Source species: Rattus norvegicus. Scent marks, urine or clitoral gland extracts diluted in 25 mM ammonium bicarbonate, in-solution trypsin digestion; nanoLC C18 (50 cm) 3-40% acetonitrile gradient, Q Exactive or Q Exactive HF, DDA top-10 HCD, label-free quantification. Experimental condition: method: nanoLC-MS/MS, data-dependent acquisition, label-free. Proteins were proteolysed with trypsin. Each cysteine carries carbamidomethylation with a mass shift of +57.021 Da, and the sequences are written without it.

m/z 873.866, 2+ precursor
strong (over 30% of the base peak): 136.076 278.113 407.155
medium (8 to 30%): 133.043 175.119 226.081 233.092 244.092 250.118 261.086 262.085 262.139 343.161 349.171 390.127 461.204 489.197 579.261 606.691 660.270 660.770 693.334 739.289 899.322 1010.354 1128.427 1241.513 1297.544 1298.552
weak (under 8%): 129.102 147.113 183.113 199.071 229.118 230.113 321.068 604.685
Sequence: YNEVLTQCCTESDK
Match probability: 0.99
Competing matches: -
Bonds covered: 10 of 13
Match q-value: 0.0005
From protein: Albumin (Alb, P02770)
Observed mass: 1745.717 Da
Peak assignments: 147.113 (y1); 262.139 (y2); 349.171 (y3); 579.261 (y5); 739.289 (y6); 899.322 (y7); 1128.427 (y9); 1241.513 (y10); 278.113 (b2); 407.155 (b3); 129.102 (y1-H2O); 1010.354 (y8-NH3); 261.086 (b2-NH3); 390.127 (b3-NH3); 489.197 (b4-NH3); 250.118 (a2); 226.081 (int NE-H2O); 229.118 (int EV); 230.113 (int TQ); 244.092 (int NE); 262.085 (int CT); 321.068 (int CC); 343.161 (int NEV); 133.043 (Imm-C(cam)); 136.076 (Imm-Y)